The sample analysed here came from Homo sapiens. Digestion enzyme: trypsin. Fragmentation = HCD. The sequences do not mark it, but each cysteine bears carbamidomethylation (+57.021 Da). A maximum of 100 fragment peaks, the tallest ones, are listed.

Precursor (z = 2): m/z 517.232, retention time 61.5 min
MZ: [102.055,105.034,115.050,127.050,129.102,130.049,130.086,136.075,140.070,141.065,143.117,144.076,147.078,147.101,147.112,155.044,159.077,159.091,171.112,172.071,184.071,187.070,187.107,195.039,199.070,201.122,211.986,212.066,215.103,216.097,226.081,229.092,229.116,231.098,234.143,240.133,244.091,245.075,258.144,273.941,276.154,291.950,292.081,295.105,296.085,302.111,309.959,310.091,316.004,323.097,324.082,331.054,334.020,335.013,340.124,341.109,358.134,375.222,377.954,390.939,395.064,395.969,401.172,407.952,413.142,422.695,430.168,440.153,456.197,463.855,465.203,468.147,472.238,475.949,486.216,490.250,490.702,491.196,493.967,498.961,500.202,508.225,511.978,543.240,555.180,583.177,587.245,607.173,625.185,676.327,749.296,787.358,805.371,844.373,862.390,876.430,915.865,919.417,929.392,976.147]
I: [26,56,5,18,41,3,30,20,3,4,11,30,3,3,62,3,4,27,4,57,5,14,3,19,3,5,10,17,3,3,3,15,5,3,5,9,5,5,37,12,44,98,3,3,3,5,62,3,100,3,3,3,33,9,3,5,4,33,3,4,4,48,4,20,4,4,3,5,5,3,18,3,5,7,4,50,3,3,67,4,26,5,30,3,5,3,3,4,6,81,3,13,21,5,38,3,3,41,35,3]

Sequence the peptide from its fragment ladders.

Precursor (2+) at m/z 517.232: neutral mass 1032.449 Da.

We read the y series from the C-terminus, starting from water plus a proton (19.018):
y1 147.112: +128.094 = K
y2 276.154: +129.042 = E
y3 375.222: +99.068 = V
y4 490.250: +115.028 = D
y5 676.327: +186.077 = W
y6 805.371: +129.044 = E
y7 862.390: +57.019 = G
y8 919.417: +57.027 = G
Difference between MH+ and the last y ion: 114.04 = N

From a start of one proton (1.007), the b ions read from the N-terminal end:
b2 172.071: +171.064 = a gap that may be G + N (this step gives no order)
b3 229.092: +57.021 = G
b4 358.134: +129.042 = E

Answer: the peptide is NGGEWDVEK, with calculated mass 1032.451 Da.

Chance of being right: 0.99
Fragment ions:
- imm. E, 102.055
- y1-H2O, 129.102
- y1-NH3, 130.086
- a2, 144.076
- y1, 147.112
- b2-NH3, 155.044
- imm. W, 159.091
- b2, 172.071
- b3-NH3, 212.066
- int GGE-H2O, 226.081
- b3, 229.092
- int GGE, 244.091
- y2-H2O, 258.144
- y2, 276.154
- b4-H2O, 340.124
- b4-NH3, 341.109
- b4, 358.134
- y3, 375.222
- y7-H2O²⁺, 422.695
- int GGEW, 430.168
- y4-H2O, 472.238
- y4, 490.250
- precursor-H2O²⁺, 508.225
- y5, 676.327
- y6-H2O, 787.358
- y6, 805.371
- y7-H2O, 844.373
- y7, 862.390
- y8, 919.417